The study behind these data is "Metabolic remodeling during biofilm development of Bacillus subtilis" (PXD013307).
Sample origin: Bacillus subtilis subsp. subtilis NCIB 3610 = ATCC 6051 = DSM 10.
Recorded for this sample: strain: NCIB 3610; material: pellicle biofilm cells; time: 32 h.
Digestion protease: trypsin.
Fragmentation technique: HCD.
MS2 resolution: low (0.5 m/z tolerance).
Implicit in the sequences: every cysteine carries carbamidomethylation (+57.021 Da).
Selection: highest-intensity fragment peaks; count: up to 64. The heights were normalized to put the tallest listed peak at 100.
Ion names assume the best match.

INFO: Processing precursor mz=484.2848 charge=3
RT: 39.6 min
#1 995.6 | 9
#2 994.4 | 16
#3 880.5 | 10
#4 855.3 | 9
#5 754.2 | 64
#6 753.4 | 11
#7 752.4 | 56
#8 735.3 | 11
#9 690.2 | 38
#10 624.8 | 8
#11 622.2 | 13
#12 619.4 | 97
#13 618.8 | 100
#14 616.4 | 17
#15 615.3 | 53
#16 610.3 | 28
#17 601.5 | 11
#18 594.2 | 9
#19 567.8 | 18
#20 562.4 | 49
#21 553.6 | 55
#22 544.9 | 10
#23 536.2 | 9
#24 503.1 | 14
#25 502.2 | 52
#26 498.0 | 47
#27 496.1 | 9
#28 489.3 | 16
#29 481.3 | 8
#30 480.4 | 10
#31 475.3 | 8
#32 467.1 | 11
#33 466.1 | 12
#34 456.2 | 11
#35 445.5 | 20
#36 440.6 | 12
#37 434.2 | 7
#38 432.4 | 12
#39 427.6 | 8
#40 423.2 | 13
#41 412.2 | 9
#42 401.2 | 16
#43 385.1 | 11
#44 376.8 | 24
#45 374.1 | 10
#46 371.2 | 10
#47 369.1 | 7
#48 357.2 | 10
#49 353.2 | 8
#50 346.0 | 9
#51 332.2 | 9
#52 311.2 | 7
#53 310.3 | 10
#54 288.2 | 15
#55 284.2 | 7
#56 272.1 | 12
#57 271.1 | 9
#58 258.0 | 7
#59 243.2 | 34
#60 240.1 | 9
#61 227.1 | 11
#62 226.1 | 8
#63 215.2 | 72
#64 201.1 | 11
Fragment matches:
288.2: y2
401.2: y3
201.1: y3++
502.2: y4
615.3: y5
752.4: y6
376.8: y6++
880.5: y7
440.6: y7++
994.4: y8
498.0: y8++
562.4: y9++
618.8: y10++
215.2: b2
475.3: b8++
271.1: y2-NH3
466.1: b8-H2O++
503.1: y4 13C
616.4: y5 13C
753.4: y6 13C
Potential peptides: {"TILENQHLTILR": "99%"}
Modifications: none; Formula: C64H111N19O19; Calculated mass: 1449.8304 Da; Precursor error: +1.5 ppm; Matched intensity: 46%; Cleavages seen: 9 of 11; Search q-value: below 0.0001; Species: Bacillus subtilis; Neutral mass: 1449.833 Da; Stretches of unproven order: T1-I2, L11-R12